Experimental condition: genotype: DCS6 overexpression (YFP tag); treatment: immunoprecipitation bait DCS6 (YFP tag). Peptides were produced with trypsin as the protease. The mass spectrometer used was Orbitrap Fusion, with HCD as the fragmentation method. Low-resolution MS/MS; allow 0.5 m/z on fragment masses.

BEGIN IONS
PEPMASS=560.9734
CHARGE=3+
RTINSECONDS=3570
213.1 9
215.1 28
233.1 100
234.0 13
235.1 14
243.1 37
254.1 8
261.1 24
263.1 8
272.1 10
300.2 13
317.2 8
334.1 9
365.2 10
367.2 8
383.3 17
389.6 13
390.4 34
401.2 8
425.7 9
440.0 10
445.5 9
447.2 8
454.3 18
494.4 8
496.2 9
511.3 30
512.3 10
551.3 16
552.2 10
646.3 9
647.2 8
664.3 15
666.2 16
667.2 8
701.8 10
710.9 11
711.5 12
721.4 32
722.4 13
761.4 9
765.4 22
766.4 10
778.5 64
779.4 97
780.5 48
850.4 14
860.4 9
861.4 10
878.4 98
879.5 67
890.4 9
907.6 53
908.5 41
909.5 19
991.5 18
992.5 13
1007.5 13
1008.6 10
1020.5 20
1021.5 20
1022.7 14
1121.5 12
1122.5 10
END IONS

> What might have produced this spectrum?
{"FIEGLTLEGPIGHAAR": "99%"}

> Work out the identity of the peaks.
233.1  a2
778.5  y8
907.6  y9
243.1  b2-H2O
721.4  y7
511.3  y5
261.1  b2
1020.5  y10
454.3  y4 or y9++
722.4  y7 iso1
300.2  y3-NH3
1121.5  y11
710.9  y14++
1122.5  y11 iso1
512.3  y5 iso1
646.3  y13++
317.2  y3
447.2  b4
494.4  y5-NH3

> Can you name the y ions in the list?
y3, y5, y7, y8, y9, y10, y11, y13 and y14.

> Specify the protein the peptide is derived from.
Alternative NAD(P)H-ubiquinone oxidoreductase C1, chloroplastic/mitochondrial (NDC1, Q8GXR9), residues 460 to 475; number of other genes with the same peptide: 1.

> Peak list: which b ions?
b2 and b4.